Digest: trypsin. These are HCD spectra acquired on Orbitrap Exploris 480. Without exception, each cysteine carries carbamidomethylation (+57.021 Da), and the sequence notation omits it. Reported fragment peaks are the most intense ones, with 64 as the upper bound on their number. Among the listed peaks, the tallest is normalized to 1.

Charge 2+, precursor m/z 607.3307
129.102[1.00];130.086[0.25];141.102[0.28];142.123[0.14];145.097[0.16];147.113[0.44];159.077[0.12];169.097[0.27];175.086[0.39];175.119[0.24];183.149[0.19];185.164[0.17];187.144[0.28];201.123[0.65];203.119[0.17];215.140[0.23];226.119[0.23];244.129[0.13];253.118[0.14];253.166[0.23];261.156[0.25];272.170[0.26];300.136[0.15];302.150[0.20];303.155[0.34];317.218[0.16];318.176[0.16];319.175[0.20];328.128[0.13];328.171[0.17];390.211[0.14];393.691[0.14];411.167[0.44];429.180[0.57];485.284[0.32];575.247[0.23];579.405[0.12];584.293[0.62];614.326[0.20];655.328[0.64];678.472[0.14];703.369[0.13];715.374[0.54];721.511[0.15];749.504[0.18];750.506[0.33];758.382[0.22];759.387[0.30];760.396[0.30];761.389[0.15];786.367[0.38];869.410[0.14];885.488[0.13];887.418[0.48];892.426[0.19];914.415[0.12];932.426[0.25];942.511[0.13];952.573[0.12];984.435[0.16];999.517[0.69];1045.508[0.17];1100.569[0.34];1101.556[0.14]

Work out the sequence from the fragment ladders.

For precursor m/z 607.3307 and charge 2+: neutral mass 1212.647 Da.

Start at 19.018 (water plus a proton) and follow the y series from the C-terminus:
y1 175.119: +156.101 = R
y2 272.170: +97.051 = P
y4 485.284: +213.114 = tentatively G + R, or N + V, order unknown
y5 614.326: +129.042 = E
y6 715.374: +101.048 = T
y8 885.488: +170.114 = tentatively A + V, or G + L/I, order unknown
y9 942.511: +57.023 = G
y10 999.517: +57.006 = G
y11 1100.569: +101.052 = T
How far from the last y ion to MH+? 113.09 = L/I

These singly charged ions give only part of the sequence: LTGG<170.114>TE<213.114>PR. L stands for leucine or isoleucine, which have the same mass.

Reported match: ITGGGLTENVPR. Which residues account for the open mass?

170.114 Da is GL, whose residues add up to 170.106.
213.114 Da is NV, whose residues add up to 213.111.
Whole peptide: calculated 1212.646 Da, measured 1212.647.

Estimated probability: 99%
Fragment matches: 175.12 (y1) | 187.14 (a2) | 215.14 (b2) | 272.17 (y2) | 485.28 (y4) | 614.33 (y5) | 715.37 (y6) | 885.49 (y8) | 942.51 (y9) | 999.52 (y10) | 1100.57 (y11)